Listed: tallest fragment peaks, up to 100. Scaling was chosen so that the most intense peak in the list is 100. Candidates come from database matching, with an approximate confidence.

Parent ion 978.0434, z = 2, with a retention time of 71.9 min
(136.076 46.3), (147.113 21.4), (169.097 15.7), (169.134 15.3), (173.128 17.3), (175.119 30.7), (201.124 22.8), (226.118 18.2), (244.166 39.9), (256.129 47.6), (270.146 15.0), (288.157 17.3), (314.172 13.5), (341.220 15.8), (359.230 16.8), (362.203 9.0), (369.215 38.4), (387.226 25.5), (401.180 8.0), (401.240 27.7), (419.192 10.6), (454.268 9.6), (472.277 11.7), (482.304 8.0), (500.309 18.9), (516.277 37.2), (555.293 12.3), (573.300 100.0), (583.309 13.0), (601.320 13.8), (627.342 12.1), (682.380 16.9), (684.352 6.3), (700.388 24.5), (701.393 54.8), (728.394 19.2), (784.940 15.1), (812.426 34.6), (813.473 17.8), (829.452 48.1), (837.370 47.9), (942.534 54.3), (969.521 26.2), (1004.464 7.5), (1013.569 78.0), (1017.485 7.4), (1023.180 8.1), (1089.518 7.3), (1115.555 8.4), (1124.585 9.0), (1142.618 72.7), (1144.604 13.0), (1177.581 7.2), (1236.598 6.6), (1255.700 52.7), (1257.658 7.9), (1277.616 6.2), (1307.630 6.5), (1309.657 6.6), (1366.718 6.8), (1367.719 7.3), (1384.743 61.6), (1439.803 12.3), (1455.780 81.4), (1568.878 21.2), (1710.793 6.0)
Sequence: VSSLLAELEAIQKGPGSQK (almost certain, 99%)
Modifications: none | Error: -0.6 ppm | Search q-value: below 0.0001 | Protein: Transcription termination factor 2 (Ttf2, Q5NC05) | Location: 969-987 | Taxon: Mus musculus
Interpreted peaks:
147.113: y1
169.097: b2-H2O
173.128: SL-CO internal
201.124: SL internal
256.129: b3-H2O
270.146: SSL-H2O internal
288.157: SSL internal
314.172: LAE internal
359.230: a4
362.203: y3
369.215: b4-H2O
387.226: b4
401.240: SSLL internal
500.309: b5
516.277: y5
555.293: y6-H2O
573.300: y6
682.380: b7-H2O
700.388: b7
701.393: y7
728.394: y14++
784.940: y15++
812.426: y8-NH3
813.473: b8
829.452: y8
942.534: y9
1142.618: y11
1255.700: y12
1367.719: y13-NH3
1384.743: y13
1439.803: b14
1455.780: y14
1568.878: y15

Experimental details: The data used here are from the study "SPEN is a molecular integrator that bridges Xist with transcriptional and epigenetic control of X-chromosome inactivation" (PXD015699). The sample material stems from Mus musculus. Sample conditions: material: nuclear extract; extract: GFP-trap immunoprecipitate. The enzyme used for digestion was trypsin. How were the spectra acquired? On Q Exactive HF-X, using HCD.